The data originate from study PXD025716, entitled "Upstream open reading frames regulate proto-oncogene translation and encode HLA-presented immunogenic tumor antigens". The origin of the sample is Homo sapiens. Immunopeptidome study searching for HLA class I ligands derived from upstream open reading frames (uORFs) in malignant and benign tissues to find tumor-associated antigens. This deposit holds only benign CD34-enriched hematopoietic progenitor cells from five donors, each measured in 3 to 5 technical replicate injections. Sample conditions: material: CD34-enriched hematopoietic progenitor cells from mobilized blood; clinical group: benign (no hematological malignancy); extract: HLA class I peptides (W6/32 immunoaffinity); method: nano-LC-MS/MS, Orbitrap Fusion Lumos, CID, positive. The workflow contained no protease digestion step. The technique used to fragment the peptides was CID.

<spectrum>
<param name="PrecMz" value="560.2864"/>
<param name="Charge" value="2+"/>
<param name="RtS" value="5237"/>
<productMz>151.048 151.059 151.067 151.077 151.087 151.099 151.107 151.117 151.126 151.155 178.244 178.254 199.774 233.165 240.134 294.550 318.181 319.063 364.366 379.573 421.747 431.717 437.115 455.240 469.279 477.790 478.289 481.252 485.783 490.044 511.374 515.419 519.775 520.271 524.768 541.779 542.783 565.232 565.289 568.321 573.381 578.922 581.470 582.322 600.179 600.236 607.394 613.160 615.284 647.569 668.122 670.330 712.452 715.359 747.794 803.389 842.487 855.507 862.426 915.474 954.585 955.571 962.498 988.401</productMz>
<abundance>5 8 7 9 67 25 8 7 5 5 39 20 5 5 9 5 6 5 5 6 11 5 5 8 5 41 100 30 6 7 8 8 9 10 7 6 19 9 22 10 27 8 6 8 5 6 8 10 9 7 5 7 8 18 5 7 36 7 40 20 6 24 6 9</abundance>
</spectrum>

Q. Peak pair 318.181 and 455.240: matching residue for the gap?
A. The gap amounts to 137.059; the matching residue is histidine (H) at residue mass 137.059.

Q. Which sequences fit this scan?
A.
1) ASVFM(ox)LHIW: 0.99

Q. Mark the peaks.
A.
240.134 → b3-H2O
318.181 → y2
431.717 → y6++
455.240 → y3
481.252 → y7++
524.768 → y8++
568.321 → y4
715.359 → y5
862.426 → y6
915.474 → b8

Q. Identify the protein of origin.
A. Protein transport protein Sec61 subunit beta (SEC61B, P60468), residues 82 to 90.

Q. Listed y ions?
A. y2, y3, y4, y5, y6, y7 and y8.

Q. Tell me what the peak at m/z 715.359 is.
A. m/z 715.359 represents y5, namely the last 5 residues (MLHIW), charge 1+.

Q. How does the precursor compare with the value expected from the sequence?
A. Error 0.0 ppm vs. calculated m/z 560.2864.